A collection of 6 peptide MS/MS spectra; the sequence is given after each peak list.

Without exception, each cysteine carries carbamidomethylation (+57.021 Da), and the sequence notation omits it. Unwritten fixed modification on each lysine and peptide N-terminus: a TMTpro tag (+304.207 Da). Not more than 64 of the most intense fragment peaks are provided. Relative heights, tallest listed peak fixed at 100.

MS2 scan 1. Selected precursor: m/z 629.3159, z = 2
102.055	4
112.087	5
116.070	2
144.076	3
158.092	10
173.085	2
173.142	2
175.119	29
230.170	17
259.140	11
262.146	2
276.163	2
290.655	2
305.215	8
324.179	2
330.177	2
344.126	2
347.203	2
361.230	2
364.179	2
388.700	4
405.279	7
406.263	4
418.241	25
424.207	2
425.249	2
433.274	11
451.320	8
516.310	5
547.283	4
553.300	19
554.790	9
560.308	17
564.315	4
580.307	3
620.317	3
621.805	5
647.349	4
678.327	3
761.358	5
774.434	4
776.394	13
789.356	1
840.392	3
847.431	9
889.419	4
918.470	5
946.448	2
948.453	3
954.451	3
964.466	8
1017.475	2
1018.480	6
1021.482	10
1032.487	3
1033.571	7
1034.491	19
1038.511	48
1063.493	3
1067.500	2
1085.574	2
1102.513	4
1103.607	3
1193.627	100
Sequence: QM(ox)MEAATR (85%); alternatively QMM(ox)EAATR (10%)
Calculated monoisotopic mass: 1256.6178 Da | Precursor error: -0.4 ppm | Protein's organism: Homo sapiens
Peak labels (first sequence): y1 = 175.12, y4 = 418.24, b4-CH4SO = 776.39, y2-NH3 = 259.14, b1 = 433.27, y1-NH3 = 158.09, b5-CH4SO = 847.43, tag ion = 305.22, b6-H2O = 964.47, a1 = 405.28, immonium R-NH3 = 112.09, b6-CH4SO = 918.47, y7-CH4SO = 761.36, b2-CH4SO = 516.31, b3-CH4SO = 647.35, y5 = 547.28, immonium E = 102.06, p-H2O++ = 620.32, y6 = 678.33, b4 = 840.39, b2 = 580.31, y2 = 276.16, y3 = 347.20, y3-NH3 = 330.18

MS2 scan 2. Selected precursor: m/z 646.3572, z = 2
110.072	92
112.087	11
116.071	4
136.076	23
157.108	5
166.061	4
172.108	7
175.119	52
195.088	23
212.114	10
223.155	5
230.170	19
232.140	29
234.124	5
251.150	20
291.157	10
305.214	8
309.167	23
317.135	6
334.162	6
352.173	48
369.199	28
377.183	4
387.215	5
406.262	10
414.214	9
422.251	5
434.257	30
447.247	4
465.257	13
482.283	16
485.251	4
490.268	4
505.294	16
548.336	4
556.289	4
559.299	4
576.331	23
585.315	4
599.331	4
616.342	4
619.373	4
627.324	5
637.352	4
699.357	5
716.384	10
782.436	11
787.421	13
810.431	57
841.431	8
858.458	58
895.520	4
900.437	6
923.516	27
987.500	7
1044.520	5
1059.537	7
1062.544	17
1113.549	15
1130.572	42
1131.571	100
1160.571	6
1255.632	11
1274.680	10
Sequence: EAAAYLHGR (99%)
Calculated monoisotopic mass: 1290.7005 Da | Precursor error: -0.5 ppm | Protein's organism: Homo sapiens
Peak labels: immonium H = 110.07, y8 = 858.46, b5 = 810.43, y1 = 175.12, y3-NH3 = 352.17, b1 = 434.26, y2 = 232.14, y3 = 369.20, b6 = 923.52, b3 = 576.33, internal HG = 195.09, immonium Y = 136.08, internal LH = 251.15, b2 = 505.29, y4 = 482.28, y7 = 787.42, y4-NH3 = 465.26, immonium R-NH3 = 112.09, a5 = 782.44, y6 = 716.38, a1 = 406.26, internal YLH = 414.21, tag ion = 305.21, y8-NH3 = 841.43, y6-NH3 = 699.36, internal LH-CO = 223.16, y1-H2O = 157.11, b8++ = 559.30, p-H2O++ = 637.35, a6 = 895.52, internal AYLH = 485.25, internal AAAY = 377.18, a3 = 548.34

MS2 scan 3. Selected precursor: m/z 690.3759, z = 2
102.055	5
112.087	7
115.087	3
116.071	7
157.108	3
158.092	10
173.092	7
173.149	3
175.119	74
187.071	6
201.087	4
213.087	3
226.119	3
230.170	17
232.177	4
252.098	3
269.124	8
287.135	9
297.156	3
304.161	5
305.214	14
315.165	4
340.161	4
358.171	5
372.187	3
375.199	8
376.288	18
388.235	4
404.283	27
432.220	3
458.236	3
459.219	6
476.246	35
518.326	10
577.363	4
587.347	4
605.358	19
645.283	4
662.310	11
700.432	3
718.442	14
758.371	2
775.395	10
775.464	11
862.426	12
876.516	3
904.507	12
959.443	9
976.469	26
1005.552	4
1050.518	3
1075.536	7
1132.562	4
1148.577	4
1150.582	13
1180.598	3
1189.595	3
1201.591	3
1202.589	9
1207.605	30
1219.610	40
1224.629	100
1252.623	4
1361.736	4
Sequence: VNSLGETAER (99%)
Calculated monoisotopic mass: 1378.7377 Da | Precursor error: -0.3 ppm | Protein's organism: Homo sapiens
Peak labels: y1 = 175.12, y4 = 476.25, b1 = 404.28, y9 = 976.47, b3 = 605.36, a1 = 376.29, tag ion = 305.21, b4 = 718.44, y8 = 862.43, b6 = 904.51, b5 = 775.46, y6 = 662.31, b2 = 518.33, y1-NH3 = 158.09, y7 = 775.40, y2-NH3 = 287.14, y9-NH3 = 959.44, y3 = 375.20, immonium R-NH3 = 112.09, internal TA = 173.09, y4-NH3 = 459.22, internal GE = 187.07, immonium E = 102.06, y3-NH3 = 358.17, y2 = 304.16, b7 = 1005.55, a3 = 577.36, internal NSL = 315.17, internal AE = 201.09, b3-H2O = 587.35, y6-NH3 = 645.28, b4-H2O = 700.43, y4-H2O = 458.24, a6 = 876.52, internal NSLG = 372.19, y1-H2O = 157.11, internal NSL-H2O = 297.16, y7-NH3 = 758.37

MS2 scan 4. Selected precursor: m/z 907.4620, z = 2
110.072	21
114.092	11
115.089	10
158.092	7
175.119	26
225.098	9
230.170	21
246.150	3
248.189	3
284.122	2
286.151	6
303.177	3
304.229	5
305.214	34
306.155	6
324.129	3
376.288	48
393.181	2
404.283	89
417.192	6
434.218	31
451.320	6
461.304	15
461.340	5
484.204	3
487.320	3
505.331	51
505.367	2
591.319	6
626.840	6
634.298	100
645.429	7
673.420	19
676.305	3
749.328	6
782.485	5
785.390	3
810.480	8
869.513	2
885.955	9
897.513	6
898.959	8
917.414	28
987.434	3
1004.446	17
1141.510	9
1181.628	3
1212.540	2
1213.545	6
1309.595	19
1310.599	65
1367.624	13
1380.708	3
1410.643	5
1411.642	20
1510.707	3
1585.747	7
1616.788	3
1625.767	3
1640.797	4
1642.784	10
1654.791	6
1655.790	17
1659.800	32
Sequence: VTPAHSPADAEMGAR (99%)
Calculated monoisotopic mass: 1812.9113 Da | Precursor error: -1.0 ppm | Protein's organism: Homo sapiens
Peak labels: y6 = 634.30, b1 = 404.28, b2 = 505.33, a1 = 376.29, tag ion = 305.21, y4 = 434.22, y9 = 917.41, y1 = 175.12, immonium H = 110.07, b4 = 673.42, y13 = 1309.60, y10 = 1004.45, y11 = 1141.51, internal HS = 225.10, b5 = 810.48, y1-NH3 = 158.09, a4 = 645.43, y4-NH3 = 417.19, y3-NH3 = 286.15, y7 = 749.33, b6 = 897.51, internal PAH = 306.16, y14 = 1410.64, a5 = 782.49, b11 = 1380.71, b2-H2O = 487.32, y3 = 303.18, internal PADAE = 484.20, y12 = 1212.54, a6 = 869.51, internal PAD = 284.12

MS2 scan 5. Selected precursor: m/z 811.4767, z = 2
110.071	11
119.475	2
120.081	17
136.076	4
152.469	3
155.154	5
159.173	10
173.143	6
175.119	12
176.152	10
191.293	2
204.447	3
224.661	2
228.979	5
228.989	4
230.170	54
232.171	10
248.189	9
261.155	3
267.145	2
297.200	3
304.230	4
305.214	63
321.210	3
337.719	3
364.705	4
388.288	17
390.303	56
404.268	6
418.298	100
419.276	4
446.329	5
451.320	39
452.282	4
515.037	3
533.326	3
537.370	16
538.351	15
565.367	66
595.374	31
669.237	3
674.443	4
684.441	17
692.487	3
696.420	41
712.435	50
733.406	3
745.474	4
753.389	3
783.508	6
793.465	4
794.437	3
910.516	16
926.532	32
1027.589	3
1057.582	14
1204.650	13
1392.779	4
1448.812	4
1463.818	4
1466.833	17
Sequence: LFFVDTGSK (99%)
Calculated monoisotopic mass: 1620.9372 Da | Precursor error: +1.0 ppm | Protein's organism: Homo sapiens
Peak labels: b1 = 418.30, b2 = 565.37, tag ion = 305.21, a1 = 390.30, b3 = 712.44, y4 = 696.42, y1 = 451.32, b5 = 926.53, y3 = 595.37, immonium F = 120.08, a3 = 684.44, a2 = 537.37, y6 = 910.52, y2 = 538.35, y7 = 1057.58, y8 = 1204.65

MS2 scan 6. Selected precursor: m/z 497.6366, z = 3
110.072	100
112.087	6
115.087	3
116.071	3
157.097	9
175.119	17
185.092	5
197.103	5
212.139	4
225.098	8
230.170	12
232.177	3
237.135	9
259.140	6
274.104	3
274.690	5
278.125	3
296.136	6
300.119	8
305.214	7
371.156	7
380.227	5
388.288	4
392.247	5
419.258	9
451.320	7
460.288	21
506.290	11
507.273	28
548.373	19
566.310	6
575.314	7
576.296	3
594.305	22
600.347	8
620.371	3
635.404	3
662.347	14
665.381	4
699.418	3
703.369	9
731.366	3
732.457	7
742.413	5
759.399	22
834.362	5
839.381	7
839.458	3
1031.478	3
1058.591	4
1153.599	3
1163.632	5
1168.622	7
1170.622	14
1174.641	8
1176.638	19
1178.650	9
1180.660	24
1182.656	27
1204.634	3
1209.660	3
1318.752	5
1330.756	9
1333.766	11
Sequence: NSPRPSPK (90%)
Calculated monoisotopic mass: 1489.8862 Da | Precursor error: +1.2 ppm | Protein's organism: Homo sapiens
Peak labels: y2 = 548.37, b2 = 506.29, b1 = 419.26, tag ion = 305.21, y1 = 451.32, y4 = 732.46, immonium R-NH3 = 112.09, b4++ = 380.23, y2++ = 274.69, b4-NH3 = 742.41, y3 = 635.40

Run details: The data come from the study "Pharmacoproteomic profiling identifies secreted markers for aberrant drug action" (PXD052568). Source organism: Homo sapiens. Proteolysis was carried out with trypsin.